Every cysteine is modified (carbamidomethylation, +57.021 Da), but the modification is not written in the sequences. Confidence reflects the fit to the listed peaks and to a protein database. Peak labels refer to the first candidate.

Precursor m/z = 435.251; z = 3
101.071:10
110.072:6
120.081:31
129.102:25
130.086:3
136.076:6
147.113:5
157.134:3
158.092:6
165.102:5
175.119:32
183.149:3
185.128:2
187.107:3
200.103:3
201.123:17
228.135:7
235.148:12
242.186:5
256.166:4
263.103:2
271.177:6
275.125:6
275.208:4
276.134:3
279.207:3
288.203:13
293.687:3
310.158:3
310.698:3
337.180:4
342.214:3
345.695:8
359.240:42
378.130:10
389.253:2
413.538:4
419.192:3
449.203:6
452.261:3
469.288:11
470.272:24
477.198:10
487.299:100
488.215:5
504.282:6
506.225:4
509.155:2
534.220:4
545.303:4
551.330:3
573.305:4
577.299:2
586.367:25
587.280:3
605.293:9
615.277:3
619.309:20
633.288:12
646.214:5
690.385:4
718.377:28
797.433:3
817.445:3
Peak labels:
m/z 175.119: y1
m/z 288.203: y2
m/z 359.240: y3
m/z 487.299: y4
m/z 586.367: y5
m/z 293.687: y5 2+
m/z 242.186: b2
m/z 389.253: b3
m/z 504.282: b4
m/z 619.309: b5
m/z 310.158: b5 2+
m/z 718.377: b6
m/z 817.445: b7
m/z 158.092: y1-NH3
m/z 271.177: y2-NH3
m/z 342.214: y3-NH3
m/z 469.288: y4-H2O
m/z 470.272: y4-NH3
m/z 690.385: a6
m/z 157.134: AI-CO internal
m/z 185.128: AI internal
m/z 200.103: QA internal
m/z 228.135: VQ internal
m/z 263.103: FD internal
m/z 378.130: FDD internal
m/z 477.198: FDDV internal
m/z 506.225: KFDD internal
m/z 101.071: imm. Q
m/z 120.081: imm. F
Candidates:
#1 IKFDDVVQAIR (0.98)
PTMs: none | Formula: C59H98N16O17 | Calculated monoisotopic mass: 1302.7296 Da | Backbone bonds with an ion: 9 of 10 | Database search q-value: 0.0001 | Taxon: Mus musculus | Order not fixed by the main ion series: I1-K2

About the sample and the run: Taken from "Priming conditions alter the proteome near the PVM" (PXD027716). The specimen is from Mus musculus. Conditions of this sample: strain: T. gondii ME49 expressing GFP and luciferase; material: bone marrow-derived dendritic cells; treatment: Toxoplasma gondii infection; time: 2 h post-infection. The protease used was trypsin. Run on Q Exactive HF, fragmented with HCD.